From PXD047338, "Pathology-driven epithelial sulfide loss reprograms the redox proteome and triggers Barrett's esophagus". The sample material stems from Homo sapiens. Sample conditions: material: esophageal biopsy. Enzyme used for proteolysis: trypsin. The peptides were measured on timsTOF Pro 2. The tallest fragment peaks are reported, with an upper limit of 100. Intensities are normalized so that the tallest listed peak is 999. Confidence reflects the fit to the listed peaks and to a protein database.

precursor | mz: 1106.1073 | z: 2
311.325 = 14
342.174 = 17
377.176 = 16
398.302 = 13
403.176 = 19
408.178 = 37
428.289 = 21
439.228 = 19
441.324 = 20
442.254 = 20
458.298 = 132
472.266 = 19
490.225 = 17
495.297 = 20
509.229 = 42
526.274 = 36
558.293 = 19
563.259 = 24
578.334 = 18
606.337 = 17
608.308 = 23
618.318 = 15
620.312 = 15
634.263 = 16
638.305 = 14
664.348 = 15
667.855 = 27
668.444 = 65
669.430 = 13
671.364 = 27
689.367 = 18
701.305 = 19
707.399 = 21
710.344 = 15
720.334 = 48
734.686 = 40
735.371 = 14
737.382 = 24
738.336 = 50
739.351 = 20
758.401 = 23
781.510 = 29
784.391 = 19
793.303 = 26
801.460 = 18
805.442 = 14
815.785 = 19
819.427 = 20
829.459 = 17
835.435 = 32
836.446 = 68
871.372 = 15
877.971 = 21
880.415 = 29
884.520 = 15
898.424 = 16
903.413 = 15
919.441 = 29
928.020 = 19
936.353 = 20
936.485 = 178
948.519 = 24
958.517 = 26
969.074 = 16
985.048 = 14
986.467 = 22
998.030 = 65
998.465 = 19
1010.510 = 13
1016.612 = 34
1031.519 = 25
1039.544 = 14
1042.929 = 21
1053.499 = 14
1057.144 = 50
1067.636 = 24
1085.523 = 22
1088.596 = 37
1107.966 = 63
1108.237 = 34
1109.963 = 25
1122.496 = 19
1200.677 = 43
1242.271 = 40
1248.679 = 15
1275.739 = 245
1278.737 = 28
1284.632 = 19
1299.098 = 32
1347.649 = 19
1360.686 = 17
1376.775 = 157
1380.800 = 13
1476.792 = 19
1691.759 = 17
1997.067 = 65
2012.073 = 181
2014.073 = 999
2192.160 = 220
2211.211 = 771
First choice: VVPYFTQTPYSFLPLPTIK
Probability correct: 90%
Modifications: none
Calculated monoisotopic mass: 2210.2027 Da
Precursor error: -1.2 ppm
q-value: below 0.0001
Protein match: Basement membrane-specific heparan sulfate proteoglycan core protein (HSPG2, P98160)
Residues: 3662-3680
Organism: Homo sapiens
Precursor neutral mass: 2210.200 Da
Order not shown by the fragments: V1-P3, Y4-F5, T6-Q7, P9-F12, P14-L15, P16-K19
Interpreted peaks: y4 (458.298), a5 (578.334), b5 (606.337), y6 (668.444), b6-18 (689.367), y7 (781.510), b7 (835.435), b8 (936.485), y16(2+) (958.517), y17-18(2+) (998.030), y11 (1275.739), y12 (1376.775), prec (2211.211)